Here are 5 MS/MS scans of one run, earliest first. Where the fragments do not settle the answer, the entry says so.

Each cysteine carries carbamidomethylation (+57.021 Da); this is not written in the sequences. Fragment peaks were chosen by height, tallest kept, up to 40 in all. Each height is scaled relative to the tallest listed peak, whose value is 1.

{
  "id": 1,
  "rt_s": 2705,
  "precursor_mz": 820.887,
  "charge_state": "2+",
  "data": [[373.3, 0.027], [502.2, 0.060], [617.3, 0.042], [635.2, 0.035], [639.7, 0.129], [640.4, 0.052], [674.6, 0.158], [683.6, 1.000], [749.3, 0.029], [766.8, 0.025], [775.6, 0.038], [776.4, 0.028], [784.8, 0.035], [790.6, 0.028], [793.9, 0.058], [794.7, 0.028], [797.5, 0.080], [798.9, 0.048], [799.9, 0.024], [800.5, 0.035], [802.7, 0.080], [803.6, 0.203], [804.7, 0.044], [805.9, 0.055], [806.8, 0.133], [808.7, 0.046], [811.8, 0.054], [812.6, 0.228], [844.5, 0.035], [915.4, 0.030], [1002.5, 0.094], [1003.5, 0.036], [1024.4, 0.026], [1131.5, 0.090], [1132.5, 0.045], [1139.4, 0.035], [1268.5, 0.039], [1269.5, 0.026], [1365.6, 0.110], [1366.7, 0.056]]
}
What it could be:
  FQPHESANIDETPR: 0.99
Modifications: none | Monoisotopic mass: 1639.7590 Da
Fragment annotation:
y4	502.2
y5	617.3
y12-H2O^2+	674.6
y12^2+	683.6
b7	797.5
prec-NH3^2+	812.6
y7	844.5
y8	915.4
y9	1002.5
y9 isotope	1003.5
b9	1024.4
y10	1131.5
y10 isotope	1132.5
b10	1139.4
y12	1365.6
y12 isotope	1366.7

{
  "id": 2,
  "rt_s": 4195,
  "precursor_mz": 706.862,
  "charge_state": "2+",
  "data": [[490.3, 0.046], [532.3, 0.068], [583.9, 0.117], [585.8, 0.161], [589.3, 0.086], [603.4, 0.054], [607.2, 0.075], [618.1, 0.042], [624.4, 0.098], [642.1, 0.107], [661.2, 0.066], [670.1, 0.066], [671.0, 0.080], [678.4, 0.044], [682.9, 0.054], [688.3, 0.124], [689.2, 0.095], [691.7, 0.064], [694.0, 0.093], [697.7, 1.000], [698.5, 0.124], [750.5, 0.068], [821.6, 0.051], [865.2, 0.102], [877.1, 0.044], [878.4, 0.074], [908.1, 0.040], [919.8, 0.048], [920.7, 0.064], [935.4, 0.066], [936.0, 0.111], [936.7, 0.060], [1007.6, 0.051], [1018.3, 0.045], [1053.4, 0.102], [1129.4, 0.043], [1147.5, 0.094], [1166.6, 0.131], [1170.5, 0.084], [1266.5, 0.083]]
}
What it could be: unidentified

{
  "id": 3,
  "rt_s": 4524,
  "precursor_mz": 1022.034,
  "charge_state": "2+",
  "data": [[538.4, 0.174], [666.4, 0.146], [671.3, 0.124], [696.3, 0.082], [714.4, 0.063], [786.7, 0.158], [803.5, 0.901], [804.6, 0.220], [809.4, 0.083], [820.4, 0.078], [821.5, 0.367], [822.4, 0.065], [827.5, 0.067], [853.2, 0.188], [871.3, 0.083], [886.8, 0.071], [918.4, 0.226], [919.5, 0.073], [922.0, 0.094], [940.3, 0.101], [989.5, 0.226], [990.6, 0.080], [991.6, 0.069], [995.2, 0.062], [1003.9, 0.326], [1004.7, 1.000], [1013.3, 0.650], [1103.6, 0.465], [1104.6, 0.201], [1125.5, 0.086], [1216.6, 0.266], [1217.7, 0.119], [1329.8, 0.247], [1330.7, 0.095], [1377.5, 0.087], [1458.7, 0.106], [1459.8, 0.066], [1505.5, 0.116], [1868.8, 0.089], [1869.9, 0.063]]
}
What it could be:
  EAAAELELLNADHQHILR: 0.99
Modifications: none | Monoisotopic mass: 2042.0545 Da
Fragment annotation:
y4	538.4
y5	666.4
b7-H2O	696.3
b7	714.4
y13^2+	786.7
y6	803.5
y6 isotope	804.6
b8-H2O	809.4
b8	827.5
y15^2+	886.8
y7	918.4
y7 isotope	919.5
y16^2+	922.0
b9	940.3
y8	989.5
y8 isotope	990.6
prec-H2O^2+	1013.3
y9	1103.6
y9 isotope	1104.6
b11	1125.5
y10	1216.6
y10 isotope	1217.7
y11	1329.8
y11 isotope	1330.7
b13	1377.5
y12	1458.7
y12 isotope	1459.8
b14	1505.5
b17	1868.8
b17 isotope	1869.9

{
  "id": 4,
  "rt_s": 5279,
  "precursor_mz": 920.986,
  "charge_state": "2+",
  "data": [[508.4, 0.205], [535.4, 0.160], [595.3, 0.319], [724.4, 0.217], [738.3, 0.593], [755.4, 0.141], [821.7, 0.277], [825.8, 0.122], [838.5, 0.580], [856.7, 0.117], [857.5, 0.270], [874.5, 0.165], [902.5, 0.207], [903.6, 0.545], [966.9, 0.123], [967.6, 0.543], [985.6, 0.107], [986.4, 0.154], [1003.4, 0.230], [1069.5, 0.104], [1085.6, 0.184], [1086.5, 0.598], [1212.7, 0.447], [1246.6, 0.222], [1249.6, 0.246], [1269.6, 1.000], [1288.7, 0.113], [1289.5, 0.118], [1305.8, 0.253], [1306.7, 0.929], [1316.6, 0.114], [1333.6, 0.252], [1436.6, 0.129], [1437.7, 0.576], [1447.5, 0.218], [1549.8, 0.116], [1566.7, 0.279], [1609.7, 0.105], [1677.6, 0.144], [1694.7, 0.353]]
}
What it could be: unidentified

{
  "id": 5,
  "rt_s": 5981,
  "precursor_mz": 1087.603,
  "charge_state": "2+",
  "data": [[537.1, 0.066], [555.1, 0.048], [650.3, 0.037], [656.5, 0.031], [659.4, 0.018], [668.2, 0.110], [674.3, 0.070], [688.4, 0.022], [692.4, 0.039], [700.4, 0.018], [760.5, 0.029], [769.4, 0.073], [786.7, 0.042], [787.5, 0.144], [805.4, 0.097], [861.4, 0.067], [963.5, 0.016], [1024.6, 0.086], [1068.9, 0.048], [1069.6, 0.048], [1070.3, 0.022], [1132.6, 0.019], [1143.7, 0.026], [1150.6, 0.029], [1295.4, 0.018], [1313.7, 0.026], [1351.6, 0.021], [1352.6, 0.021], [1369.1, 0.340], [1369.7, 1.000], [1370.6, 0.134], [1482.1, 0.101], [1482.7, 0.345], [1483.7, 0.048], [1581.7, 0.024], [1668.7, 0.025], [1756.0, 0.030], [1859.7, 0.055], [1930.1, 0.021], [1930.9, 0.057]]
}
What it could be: none found

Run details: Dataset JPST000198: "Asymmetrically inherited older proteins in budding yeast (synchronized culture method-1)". The specimen is from Saccharomyces cerevisiae. The sample: material: daughter cells; treatment: alpha-factor synchronization; time: one cell cycle after G1 release; fraction: fraction 5. Digestion was done with trypsin. Instrument: LTQ Orbitrap. The fragment scans are low resolution (about ±0.5 m/z).